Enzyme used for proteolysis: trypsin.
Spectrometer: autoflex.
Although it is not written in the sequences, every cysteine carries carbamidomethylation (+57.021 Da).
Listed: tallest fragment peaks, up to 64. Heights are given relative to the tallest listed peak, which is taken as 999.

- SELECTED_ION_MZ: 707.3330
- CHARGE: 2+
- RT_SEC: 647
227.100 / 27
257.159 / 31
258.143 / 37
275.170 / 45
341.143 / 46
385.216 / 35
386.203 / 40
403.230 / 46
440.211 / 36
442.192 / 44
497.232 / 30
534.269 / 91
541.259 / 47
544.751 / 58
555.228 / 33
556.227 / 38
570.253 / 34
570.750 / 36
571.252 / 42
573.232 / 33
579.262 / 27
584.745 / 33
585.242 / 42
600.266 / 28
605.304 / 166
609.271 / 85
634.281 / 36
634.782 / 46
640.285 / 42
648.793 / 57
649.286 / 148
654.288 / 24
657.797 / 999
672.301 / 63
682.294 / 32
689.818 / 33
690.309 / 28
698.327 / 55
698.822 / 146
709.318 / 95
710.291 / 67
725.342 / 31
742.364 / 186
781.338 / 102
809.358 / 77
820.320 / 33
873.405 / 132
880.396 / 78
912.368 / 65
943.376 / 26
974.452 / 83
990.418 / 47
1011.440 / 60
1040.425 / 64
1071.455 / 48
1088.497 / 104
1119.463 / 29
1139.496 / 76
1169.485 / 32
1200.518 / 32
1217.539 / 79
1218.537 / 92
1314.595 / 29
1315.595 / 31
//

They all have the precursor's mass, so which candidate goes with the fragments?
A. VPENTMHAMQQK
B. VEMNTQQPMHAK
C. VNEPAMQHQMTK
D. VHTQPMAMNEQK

A = VPENTMHAMQQK.

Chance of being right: 99%
Matched peaks: 227.100 int. PE | 257.159 y(2)-H2O | 258.143 y(2)-NH3 | 275.170 y(2) | 341.143 int. PEN | 385.216 y(3)-H2O | 386.203 y(3)-NH3 | 403.230 y(3) | 440.211 b(4) | 442.192 int. PENT | 534.269 y(4) | 541.259 b(5) | 544.751 y(9)^2 | 570.253 b(10)^2 | 570.750 b(10)^2 M+1 | 571.252 b(10)^2 M+2 | 573.232 int. PENTM | 600.266 y(10)-H2O^2 | 605.304 y(5) | 609.271 y(10)^2 | 634.281 b(11)^2 | 634.782 b(11)^2 M+1 | 648.793 y(11)-H2O^2 | 649.286 y(11)-NH3^2 | 654.288 b(6)-H2O | 657.797 y(11)^2 | 672.301 b(6) | 698.327 precursor-H2O^2 | 698.822 precursor-NH3^2 | 710.291 int. PENTMH | 725.342 y(6)-NH3 | 742.364 y(6) | 809.358 b(7) | 873.405 y(7) | 880.396 b(8) | 974.452 y(8) | 1011.440 b(9) | 1088.497 y(9) | 1139.496 b(10) | 1200.518 y(10)-NH3 | 1217.539 y(10) | 1218.537 y(10) M+1 | 1314.595 y(11) | 1315.595 y(11) M+1